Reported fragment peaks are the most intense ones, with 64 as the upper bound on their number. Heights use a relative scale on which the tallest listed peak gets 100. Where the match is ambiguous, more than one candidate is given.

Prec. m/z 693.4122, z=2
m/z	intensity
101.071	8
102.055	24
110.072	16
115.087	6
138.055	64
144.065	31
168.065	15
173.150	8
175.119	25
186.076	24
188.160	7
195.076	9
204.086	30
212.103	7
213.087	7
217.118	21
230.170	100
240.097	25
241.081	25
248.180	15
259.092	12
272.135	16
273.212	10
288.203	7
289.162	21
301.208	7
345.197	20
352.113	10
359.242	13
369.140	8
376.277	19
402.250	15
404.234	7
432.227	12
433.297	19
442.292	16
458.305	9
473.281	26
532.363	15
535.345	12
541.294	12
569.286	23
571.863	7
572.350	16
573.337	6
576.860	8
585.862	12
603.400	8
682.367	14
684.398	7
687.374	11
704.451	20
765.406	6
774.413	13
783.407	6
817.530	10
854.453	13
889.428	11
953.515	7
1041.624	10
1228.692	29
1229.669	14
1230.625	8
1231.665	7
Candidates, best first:
1. (tmt)-DSHLTAVGK(tmt) (very strong)
Modifications: a TMT 6/10/11-plex tag on the N-terminus and a TMT 6/10/11-plex tag on K9 | Calculated monoisotopic mass: 1384.8080 Da | Precursor mass error: +1.3 ppm | Bond coverage: 8 of 8 | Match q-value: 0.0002 | Protein match: Deoxyribonuclease-1 (DNASE1, Q4AEE3) | Observed mass: 1384.810 Da
What each peak is: immonium H (110.072), tag ion (230.170), b1 (345.197), y1 (376.277), a2 (404.234), b2 (432.227), y2 (433.297), y3 (532.363), a3 (541.294), b3 (569.286), y4 (603.400), b4 (682.367), precursor-H2O++ (684.398), y5 (704.451), b5-H2O (765.406), b5 (783.407), y6 (817.530), b6 (854.453), b7 (953.515), y8 (1041.624)

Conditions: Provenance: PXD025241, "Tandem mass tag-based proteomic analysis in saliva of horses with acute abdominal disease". The sample was sourced from Equus caballus. Experimental condition: material: saliva; mixed conditions: acute abdominal disease and healthy horses with pooled internal standard. Proteolysis: trypsin. MS instrument: Q Exactive Plus.